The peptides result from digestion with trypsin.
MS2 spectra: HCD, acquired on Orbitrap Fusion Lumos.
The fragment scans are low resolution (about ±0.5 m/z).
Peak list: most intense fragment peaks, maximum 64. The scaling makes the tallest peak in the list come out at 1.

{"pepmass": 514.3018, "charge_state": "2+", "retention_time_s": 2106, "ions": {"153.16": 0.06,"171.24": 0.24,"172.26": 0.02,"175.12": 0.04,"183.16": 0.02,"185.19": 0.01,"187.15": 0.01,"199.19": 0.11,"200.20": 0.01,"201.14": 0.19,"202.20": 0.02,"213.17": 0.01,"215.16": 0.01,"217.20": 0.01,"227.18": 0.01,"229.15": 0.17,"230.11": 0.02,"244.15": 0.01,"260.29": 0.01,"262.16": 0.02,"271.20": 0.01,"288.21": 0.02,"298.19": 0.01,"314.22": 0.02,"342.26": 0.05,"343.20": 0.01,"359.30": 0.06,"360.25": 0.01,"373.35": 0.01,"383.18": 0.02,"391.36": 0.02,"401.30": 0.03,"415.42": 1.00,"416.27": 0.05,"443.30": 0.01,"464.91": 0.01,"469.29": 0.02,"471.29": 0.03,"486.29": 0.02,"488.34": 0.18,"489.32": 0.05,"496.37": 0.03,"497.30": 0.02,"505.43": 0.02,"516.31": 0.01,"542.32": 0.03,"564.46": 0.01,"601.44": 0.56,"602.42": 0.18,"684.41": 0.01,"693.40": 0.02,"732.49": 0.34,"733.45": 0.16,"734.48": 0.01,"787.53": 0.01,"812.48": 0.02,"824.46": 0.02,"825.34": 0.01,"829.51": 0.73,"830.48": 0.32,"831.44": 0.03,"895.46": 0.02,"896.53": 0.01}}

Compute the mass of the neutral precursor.
1026.589 Da, which is the difference m/z − 1.00728 multiplied by 2.

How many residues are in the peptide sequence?
Its length is 9 residues.

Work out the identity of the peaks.
a_2	171.24
y_1	175.12
b_2	199.19
y_3-NH3	342.26
y_3	359.30
y_3 isotope	360.25
y_7^2+	415.42
y_4-NH3	471.29
y_4	488.34
y_4 isotope	489.32
precursor-H2O^2+	505.43
y_5	601.44
y_5 isotope	602.42
y_6	732.49
y_6 isotope	733.45
y_7	829.51
y_7 isotope	830.48

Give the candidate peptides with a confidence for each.
- VVPMIEAIR, probability 0.99

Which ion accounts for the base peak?
Peak m/z 415.42 -> y_7^2+: the last 7 residues (PMIEAIR), charge 2+.

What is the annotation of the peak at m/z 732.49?
What appears at m/z 732.49 is y_6, namely the last 6 residues (MIEAIR), charge 1+.

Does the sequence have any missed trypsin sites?
The peptide contains none.